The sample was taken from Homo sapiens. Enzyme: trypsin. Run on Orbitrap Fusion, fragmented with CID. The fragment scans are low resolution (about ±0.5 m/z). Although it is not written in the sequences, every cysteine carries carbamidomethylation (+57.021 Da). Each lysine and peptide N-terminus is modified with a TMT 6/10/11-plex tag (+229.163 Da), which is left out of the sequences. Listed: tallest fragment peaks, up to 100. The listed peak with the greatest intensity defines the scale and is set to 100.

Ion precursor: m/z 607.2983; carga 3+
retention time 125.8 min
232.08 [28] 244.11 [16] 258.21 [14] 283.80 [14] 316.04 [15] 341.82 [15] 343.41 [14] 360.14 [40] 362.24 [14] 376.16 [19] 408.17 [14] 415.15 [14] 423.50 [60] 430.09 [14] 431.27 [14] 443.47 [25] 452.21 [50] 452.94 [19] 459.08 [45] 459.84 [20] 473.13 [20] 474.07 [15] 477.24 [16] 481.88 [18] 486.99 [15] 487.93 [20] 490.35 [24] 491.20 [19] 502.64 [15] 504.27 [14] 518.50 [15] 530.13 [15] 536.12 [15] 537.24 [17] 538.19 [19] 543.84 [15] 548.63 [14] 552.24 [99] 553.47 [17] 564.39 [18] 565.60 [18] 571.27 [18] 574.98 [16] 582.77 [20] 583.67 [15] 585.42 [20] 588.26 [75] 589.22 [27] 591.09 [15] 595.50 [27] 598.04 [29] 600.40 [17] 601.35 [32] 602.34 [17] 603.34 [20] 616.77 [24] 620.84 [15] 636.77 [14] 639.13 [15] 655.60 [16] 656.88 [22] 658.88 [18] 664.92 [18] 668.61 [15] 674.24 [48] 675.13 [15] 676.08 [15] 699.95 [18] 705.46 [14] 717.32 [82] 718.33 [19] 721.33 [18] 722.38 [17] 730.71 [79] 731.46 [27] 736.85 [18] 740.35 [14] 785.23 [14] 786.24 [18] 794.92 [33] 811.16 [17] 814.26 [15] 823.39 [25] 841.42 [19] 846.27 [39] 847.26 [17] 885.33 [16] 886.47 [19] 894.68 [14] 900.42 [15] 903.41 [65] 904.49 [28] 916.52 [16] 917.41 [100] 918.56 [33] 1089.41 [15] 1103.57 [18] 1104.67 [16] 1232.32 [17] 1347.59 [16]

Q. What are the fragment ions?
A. 917.41 = b(6) | 552.24 = y(9)²⁺ or b(7)²⁺ | 717.32 = y(6) or b(4) | 730.71 = b(10)²⁺ or y(12)²⁺ | 588.26 = y(5) | 903.41 = y(7) | 452.21 = y(7)²⁺ | 674.24 = b(9)²⁺ | 459.08 = b(6)²⁺ | 360.14 = y(3) | 846.27 = b(5) | 794.92 = b(11)²⁺ | 918.56 = b(6) iso1 | 601.35 = precursor-H2O³⁺ | 232.08 = y(2) | 904.49 = y(7) iso1 | 589.22 = y(5) iso1 | 823.39 = b(12)²⁺ | 616.77 = b(8)²⁺ | 603.34 = b(3) | 487.93 = y(8)²⁺ | 1103.57 = b(7) or y(9) | 571.27 = y(5)-NH3 | 847.26 = b(5) iso1 | 1347.59 = b(9)

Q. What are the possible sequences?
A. MELNEAWEDLQGR, 0.99

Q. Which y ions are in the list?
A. y2, y3, y5, y7 and y8.

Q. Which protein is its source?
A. Spectrin alpha chain, erythrocytic 1 (SPTA1, P02549), residues 1265 to 1277.

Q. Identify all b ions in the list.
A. b3, b5, b6, b8, b9, b11 and b12.